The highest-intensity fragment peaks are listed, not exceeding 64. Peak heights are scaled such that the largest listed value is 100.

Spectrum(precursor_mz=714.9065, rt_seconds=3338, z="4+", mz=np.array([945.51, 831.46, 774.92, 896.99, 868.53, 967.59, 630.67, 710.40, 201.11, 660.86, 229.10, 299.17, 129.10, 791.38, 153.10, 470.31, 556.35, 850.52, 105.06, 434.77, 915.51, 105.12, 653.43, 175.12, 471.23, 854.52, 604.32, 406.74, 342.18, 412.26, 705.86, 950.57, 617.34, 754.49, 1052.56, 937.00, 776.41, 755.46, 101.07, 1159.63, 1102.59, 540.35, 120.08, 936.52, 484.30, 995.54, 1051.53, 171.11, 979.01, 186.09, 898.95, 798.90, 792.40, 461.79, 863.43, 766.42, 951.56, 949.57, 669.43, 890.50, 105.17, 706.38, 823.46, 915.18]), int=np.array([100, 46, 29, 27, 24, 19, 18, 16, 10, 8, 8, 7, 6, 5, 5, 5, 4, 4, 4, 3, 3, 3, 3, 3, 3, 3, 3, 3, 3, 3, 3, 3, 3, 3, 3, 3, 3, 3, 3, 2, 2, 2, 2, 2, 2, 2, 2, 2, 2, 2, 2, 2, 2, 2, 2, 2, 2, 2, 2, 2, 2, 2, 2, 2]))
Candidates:
#1 IGQLKLTNVPMLEVLRFIC[+71.0371]SNAGLR (confidence 0.90)
Calculated monoisotopic mass: 2855.5878 Da
Error: +3.2 ppm
Explained intensity: 84%
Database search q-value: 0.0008
Source protein: Type II and III secretion system protein (Amuc_1098, B2UR39)
Protein positions: 377-401
Measured neutral mass: 2855.597 Da
Labelled peaks: 101.07 is Imm-Q, 120.08 is Imm-F, 153.10 is b2-H2O, 171.11 is b2, 175.12 is y1, 186.09 is internal-GQ, 201.11 is internal-PM-CO, 229.10 is internal-PM, 299.17 is b3, 342.18 is internal-PML, 412.26 is b4, 434.77 is b8²⁺, 471.23 is internal-PMLE, 484.30 is b9²⁺, 540.35 is b5, 604.32 is y10²⁺, 617.34 is y6, 630.67 is y16³⁺, 653.43 is b6, 660.86 is y11²⁺, 710.40 is y12²⁺, 754.49 is b7, 774.92 is y13²⁺, 791.38 is y7, 831.46 is y14²⁺, 850.52 is b8-H2O, 868.53 is b8, 896.99 is y15²⁺, 915.18 is y24³⁺, 915.51 is y24³⁺ M+1, 937.00 is y16-NH3²⁺, 945.51 is y16²⁺, 950.57 is b9-NH3, 967.59 is b9, 1051.53 is y9, 1102.59 is y19²⁺

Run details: Source organism: Akkermansia muciniphila ATCC BAA-835. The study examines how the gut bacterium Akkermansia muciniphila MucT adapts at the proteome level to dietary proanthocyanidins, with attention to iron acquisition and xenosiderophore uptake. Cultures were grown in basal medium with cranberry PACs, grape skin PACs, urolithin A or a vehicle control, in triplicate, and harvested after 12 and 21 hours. Experimental condition: strain: MucT (ATCC BAA-835); material: cells; medium: basal medium; treatment: vehicle control; time: 21 h. The protease used was trypsin. The measurements used Orbitrap Exploris 480 as the mass spectrometer and HCD for fragmentation.